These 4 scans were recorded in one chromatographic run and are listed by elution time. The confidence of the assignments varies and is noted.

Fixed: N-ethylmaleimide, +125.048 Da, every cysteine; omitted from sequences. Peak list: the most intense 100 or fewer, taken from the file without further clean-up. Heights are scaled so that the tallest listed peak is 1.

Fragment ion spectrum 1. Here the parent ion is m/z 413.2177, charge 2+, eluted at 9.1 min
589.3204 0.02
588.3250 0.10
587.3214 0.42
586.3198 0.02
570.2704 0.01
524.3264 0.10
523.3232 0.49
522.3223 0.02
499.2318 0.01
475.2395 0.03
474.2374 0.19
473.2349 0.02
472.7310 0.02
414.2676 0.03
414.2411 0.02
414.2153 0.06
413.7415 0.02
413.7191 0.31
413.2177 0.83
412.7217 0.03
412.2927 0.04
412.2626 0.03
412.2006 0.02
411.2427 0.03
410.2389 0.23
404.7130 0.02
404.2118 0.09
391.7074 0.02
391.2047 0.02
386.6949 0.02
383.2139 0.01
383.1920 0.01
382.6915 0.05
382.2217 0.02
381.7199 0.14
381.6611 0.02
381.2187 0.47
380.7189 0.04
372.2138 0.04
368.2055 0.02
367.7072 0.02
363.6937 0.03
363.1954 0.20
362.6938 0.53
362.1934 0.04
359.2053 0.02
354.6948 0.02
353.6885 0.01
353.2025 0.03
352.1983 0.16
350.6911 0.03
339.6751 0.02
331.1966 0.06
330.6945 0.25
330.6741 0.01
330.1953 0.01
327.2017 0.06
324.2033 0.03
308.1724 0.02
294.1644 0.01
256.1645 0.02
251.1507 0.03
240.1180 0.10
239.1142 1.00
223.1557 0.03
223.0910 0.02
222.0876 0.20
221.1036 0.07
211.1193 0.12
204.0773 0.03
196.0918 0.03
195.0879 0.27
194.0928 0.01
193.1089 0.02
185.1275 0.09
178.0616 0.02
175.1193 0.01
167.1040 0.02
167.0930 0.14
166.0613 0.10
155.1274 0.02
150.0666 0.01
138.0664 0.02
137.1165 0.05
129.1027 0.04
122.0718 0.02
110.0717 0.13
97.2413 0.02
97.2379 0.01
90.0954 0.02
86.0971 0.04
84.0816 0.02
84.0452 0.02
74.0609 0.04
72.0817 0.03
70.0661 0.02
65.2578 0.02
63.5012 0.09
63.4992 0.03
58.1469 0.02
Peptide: no reliable match

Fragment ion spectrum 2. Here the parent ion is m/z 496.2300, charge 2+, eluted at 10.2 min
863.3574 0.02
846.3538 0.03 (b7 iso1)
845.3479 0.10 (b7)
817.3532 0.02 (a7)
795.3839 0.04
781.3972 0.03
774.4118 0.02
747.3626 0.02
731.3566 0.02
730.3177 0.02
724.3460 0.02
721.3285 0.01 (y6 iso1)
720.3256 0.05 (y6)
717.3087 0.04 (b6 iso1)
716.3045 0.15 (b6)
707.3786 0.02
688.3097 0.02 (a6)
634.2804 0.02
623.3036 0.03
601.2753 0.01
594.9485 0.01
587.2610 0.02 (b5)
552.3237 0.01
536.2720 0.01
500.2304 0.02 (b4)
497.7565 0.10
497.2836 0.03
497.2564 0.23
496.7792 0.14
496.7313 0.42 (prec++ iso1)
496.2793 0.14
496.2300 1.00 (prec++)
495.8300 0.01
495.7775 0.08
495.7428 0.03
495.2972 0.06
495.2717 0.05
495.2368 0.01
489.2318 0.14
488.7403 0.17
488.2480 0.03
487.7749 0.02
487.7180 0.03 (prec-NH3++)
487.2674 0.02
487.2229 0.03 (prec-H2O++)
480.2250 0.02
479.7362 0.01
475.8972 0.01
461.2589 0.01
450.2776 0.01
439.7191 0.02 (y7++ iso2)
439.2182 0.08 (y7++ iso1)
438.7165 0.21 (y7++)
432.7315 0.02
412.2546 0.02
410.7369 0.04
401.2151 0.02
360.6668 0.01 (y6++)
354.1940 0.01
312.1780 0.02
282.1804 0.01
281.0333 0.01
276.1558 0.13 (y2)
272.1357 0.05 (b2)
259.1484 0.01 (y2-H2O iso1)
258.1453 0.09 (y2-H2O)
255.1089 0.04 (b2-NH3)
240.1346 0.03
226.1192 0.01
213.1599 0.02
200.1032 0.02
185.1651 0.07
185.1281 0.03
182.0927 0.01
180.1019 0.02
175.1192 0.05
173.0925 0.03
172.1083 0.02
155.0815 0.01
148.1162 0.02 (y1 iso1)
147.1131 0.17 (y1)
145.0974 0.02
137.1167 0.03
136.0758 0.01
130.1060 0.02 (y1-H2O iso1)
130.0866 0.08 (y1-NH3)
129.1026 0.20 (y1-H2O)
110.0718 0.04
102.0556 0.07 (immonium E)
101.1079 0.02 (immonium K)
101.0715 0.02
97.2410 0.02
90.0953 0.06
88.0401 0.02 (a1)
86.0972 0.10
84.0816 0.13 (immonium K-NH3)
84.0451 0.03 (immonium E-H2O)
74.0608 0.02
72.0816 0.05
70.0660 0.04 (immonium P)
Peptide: DRPMSEEK (fairly high)
Mods: none
Calculated monoisotopic mass: 990.4440 Da
Error: +1.4 ppm
Share of listed intensity explained: 58%

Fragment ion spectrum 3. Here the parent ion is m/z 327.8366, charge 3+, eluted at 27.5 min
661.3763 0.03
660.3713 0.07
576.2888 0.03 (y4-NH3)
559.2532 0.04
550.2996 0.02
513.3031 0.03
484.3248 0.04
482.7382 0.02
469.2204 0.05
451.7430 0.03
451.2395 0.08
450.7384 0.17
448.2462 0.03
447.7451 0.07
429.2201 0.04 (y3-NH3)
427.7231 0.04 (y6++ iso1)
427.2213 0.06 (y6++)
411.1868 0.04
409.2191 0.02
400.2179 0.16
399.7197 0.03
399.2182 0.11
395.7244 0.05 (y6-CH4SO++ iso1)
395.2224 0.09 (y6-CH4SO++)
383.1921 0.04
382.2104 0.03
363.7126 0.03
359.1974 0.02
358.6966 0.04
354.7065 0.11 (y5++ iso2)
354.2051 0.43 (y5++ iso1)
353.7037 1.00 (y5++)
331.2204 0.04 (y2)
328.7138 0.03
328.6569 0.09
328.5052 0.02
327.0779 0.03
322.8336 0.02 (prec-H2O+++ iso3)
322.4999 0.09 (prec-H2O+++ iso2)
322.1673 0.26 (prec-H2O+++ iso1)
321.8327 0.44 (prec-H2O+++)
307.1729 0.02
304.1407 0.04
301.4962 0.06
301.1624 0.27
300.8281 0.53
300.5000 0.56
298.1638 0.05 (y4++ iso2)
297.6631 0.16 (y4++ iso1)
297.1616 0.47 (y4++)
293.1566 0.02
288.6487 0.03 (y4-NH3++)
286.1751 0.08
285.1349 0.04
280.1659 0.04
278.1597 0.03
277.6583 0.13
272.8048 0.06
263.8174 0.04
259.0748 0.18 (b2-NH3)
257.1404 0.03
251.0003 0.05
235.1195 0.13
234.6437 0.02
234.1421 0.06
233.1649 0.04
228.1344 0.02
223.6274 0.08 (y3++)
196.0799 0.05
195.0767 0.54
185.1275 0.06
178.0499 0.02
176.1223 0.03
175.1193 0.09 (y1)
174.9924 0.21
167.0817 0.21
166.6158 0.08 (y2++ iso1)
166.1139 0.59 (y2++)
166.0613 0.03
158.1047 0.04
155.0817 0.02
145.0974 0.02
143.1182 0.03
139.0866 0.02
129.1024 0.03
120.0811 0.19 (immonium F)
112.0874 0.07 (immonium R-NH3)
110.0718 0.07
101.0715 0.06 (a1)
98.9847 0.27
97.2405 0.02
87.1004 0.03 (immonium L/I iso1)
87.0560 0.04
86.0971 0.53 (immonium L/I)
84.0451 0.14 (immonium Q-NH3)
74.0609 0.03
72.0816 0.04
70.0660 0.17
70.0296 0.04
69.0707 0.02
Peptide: QM[Oxidation]LFDRR (fairly high)
Mods: oxidation on M2
Calculated monoisotopic mass: 980.4862 Da
Error: +1.8 ppm
Share of listed intensity explained: 49%

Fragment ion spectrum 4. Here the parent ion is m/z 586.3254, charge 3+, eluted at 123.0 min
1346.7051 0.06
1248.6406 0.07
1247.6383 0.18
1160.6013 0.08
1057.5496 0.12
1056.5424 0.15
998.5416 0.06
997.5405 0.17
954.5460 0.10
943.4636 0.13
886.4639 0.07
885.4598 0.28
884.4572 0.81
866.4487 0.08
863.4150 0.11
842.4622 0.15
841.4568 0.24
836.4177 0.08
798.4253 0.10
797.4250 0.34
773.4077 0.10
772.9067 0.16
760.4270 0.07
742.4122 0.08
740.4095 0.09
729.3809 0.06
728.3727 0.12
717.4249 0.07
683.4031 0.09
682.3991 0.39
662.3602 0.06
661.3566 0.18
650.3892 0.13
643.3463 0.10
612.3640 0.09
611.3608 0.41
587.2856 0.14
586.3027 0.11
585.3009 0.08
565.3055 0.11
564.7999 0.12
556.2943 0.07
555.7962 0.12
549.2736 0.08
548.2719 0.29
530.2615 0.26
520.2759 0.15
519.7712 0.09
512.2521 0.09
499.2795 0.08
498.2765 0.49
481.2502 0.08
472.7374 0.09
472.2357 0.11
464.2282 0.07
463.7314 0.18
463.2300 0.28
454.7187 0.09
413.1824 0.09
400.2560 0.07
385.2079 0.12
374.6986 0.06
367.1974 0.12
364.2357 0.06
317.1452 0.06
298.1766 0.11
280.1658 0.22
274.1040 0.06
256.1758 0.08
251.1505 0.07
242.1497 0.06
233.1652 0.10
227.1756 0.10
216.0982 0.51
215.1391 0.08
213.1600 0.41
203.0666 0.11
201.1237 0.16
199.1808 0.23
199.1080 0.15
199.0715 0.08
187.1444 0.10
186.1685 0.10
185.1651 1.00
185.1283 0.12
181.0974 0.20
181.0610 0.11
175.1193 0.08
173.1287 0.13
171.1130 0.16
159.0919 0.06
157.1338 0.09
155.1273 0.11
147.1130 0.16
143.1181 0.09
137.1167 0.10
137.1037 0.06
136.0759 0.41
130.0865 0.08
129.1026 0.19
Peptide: unidentified

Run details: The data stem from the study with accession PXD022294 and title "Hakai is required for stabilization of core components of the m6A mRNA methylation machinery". Sample: Drosophila melanogaster. Protease used: trypsin. The mass spectrometer used was Q Exactive Plus, with HCD as the fragmentation method.